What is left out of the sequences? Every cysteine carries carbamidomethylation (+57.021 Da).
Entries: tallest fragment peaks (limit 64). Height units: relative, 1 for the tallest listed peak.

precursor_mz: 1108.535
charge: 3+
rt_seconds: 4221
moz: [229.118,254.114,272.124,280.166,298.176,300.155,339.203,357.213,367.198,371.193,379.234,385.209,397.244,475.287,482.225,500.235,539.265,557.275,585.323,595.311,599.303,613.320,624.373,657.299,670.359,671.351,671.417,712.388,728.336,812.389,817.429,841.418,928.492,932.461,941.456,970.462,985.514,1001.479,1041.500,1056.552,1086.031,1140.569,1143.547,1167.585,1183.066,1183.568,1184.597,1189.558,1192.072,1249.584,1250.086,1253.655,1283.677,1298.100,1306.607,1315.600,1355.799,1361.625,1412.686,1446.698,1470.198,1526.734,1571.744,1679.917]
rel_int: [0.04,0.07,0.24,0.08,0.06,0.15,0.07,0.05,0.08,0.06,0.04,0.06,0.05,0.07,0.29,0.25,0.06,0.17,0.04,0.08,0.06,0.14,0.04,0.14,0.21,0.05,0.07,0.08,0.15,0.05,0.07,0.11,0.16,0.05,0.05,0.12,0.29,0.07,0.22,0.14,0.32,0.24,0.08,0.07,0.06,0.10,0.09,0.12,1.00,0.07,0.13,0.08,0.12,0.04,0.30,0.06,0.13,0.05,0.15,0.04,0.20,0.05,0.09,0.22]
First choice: EAALDIVNDPN(+0.98)GITRGDCSAIVAEIAGYFDR [very high, 98%]
Chemical formula: C142H223N39O51S
Bonds covered: 17 of 30
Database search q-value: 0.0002
Source protein: C-phycocyanin beta subunit (cpcB, Q54714)
Position in protein: 136-166
Order not shown by the fragments: E1-A3, G12-D17, C18-A20, G27-R31
Peak labels: [(657.30, "y5"), (728.34, "y6 +A"), (841.42, "y7 +I"), (970.46, "y8 +E"), (1041.50, "y9 +A"), (1140.57, "y10 +V"), (1253.66, "y11 +I"), (1571.74, "y14 +CSA"), (1086.03, "y20^2"), (1143.55, "y21^2 +N(+0.98)"), (1192.07, "y22^2 +P"), (1249.58, "y23^2 +D"), (1306.61, "y24^2 +N"), (1412.69, "y26^2 +IV"), (1470.20, "y27^2 +D"), (1526.73, "y28^2 +L"), (272.12, "b3 +EAA"), (385.21, "b4 +L"), (500.24, "b5 +D"), (613.32, "b6 +I"), (712.39, "b7 +V"), (941.46, "b9 +ND"), (1183.07, "y22-H2O^2"), (1183.57, "y22-NH3^2"), (1298.10, "y24-NH3^2"), (254.11, "b3-H2O"), (367.20, "b4-H2O"), (482.23, "b5-H2O"), (595.31, "b6-H2O"), (357.21, "a4"), (585.32, "a6"), (229.12, "int. LD"), (300.16, "int. ALD"), (371.19, "int. AALD"), (1250.09, "y23^2 13C")]

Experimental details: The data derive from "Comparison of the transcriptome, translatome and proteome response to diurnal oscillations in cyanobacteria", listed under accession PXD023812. Sample from Synechocystis sp. PCC 6803 substr. GT-I. The sample: strain: PCC 6803 substrain GT-I; material: cells; medium: BG-11; setting: turbidostat photobioreactor, artificial day-night light regime, 7% CO2. The protein sample was treated with trypsin for digestion. Instrument used: Q Exactive HF. Fragmentation used: HCD.